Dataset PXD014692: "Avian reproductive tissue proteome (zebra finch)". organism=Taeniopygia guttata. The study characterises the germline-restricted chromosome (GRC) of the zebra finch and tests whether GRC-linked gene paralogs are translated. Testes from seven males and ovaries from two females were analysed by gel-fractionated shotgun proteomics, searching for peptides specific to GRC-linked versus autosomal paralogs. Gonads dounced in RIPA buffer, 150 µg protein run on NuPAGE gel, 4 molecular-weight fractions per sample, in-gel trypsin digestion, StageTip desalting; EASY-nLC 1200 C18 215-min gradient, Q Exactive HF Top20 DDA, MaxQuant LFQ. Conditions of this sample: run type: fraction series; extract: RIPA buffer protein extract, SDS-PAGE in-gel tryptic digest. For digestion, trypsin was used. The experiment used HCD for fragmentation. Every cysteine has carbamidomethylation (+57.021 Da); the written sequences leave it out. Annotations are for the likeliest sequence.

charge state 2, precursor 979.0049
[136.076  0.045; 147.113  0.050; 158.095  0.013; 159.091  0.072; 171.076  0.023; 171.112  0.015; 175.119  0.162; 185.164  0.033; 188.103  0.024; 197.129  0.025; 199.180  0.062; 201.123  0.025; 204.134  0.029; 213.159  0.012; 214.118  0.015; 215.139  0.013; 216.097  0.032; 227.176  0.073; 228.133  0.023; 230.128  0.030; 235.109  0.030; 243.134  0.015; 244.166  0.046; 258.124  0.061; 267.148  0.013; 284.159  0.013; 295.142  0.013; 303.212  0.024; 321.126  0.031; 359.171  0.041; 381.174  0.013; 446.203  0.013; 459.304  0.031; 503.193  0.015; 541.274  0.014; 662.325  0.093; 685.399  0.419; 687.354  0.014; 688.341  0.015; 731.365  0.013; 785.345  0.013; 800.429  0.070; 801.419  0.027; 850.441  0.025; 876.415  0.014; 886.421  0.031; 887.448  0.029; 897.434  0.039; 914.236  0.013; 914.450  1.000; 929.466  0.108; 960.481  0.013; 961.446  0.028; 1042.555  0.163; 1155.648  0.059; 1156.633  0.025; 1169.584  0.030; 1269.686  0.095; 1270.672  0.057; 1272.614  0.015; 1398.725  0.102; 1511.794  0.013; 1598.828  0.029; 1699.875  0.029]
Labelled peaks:
y1 +R 175.12
y2 +K 303.21
y4 +GV 459.30
y6 +PE 685.40
y7 +D 800.43
y8 +E 929.47
y9 +L 1042.56
y10 +L 1155.65
y11 +N 1269.69
y12 +E 1398.73
y13 +L 1511.79
y14 +S 1598.83
y15 +T 1699.88
y15 2+ 850.44
b2 +WA 258.12
b3 +T 359.17
b4 +S 446.20
b6 +LE 688.34
b11 1272.61
y1-NH3 158.10
b5-H2O 541.27
b7-NH3 785.35
b8-H2O 897.43
a2 230.13
int(LL-CO) 199.18
int(SL) 201.12
int(LE-CO) 215.14
int(LL) 227.18
int(NL) 228.13
int(LE) 243.13
Imm-W 159.09
Peptide call: WATSLENLLEDPEGVKR (very strong)
Modifications: none
Precursor mass error: -0.0 ppm
Matched intensity: 50%
Backbone bonds with an ion: 13 of 16
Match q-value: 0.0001
Protein's organism: Taeniopygia guttata
Neutral mass: 1955.995 Da
Order not shown by the fragments: W1-A2, P12-E13, G14-V15